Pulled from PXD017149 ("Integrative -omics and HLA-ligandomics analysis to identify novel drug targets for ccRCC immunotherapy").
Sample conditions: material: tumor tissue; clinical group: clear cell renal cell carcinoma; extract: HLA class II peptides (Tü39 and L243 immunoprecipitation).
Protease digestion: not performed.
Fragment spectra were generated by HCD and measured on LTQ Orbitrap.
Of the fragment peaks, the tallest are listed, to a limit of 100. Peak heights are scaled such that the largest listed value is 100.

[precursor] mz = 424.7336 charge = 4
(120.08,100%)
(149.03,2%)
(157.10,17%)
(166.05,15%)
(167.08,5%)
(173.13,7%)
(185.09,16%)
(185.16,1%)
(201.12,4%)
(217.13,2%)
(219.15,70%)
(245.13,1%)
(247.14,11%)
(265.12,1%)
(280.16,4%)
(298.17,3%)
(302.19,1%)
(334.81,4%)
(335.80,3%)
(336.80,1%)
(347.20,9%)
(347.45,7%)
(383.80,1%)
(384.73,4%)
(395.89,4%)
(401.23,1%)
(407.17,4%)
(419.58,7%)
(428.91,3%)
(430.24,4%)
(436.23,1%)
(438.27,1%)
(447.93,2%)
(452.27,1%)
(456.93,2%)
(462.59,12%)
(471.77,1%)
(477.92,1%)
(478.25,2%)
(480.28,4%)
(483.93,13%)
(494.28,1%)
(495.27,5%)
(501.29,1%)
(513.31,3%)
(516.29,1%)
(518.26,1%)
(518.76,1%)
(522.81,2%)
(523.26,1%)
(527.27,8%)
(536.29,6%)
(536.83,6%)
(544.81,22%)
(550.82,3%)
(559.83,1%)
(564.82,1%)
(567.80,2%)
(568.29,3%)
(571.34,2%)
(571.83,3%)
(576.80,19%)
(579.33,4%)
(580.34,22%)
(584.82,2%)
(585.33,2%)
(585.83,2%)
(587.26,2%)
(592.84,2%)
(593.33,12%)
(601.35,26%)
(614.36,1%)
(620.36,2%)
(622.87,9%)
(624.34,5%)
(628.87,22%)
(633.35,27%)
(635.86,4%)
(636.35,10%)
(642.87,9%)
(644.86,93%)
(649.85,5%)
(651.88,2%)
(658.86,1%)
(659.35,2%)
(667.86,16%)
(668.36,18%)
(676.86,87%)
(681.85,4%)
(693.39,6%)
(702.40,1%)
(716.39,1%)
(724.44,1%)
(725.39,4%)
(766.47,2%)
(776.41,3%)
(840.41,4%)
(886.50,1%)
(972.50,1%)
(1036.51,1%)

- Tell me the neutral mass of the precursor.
  It is 1694.905 Da, since (m/z − 1.00728) × 4 gives that value.

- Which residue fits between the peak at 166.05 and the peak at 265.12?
  A residue mass of 99.07, that of valine (V), matches the observed gap of 99.07.

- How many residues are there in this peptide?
  15 residues in total.

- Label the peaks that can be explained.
  166.05 y1 +M(ox); 265.12 y2 +V; 587.26 y5 +HQG; 840.41 y7 +PR; 527.27 y9^2+ +GR; 576.80 y10^2+ +V; 633.35 y11^2+ +I; 676.86 y12^2+ +S; 725.39 y13^2+ +P; 483.93 y13^3+; 247.14 b2 +VF; 201.12 y2-CH4SO; 523.26 y5-CH4SO; 776.41 y7-CH4SO; 1036.51 y9-NH3; 495.27 y9-CH4SO^2+; 518.76 y9-NH3^2+; 544.81 y10-CH4SO^2+; 568.29 y10-NH3^2+; 601.35 y11-CH4SO^2+; 644.86 y12-CH4SO^2+; 667.86 y12-H2O^2+; 668.36 y12-NH3^2+; 693.39 y13-CH4SO^2+; 716.39 y13-H2O^2+; 219.15 a2; 157.10 internal VG; 167.08 internal PS-H2O; 185.09 internal PS; 217.13 internal FP-CO; 245.13 internal FP; 280.16 internal PSI-H2O; 298.17 internal PSI; 120.08 F immonium

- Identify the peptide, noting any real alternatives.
  VFPSIVGRPRHQGVM(ox)
ID confidence: 0.99
Other contenders: none

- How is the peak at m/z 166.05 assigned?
  The m/z 166.05 peak is y1, meaning the last residue (M), charge 1+.

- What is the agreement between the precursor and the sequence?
  From the calculated m/z, 424.7332, an error of +0.8 ppm follows.

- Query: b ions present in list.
  b2.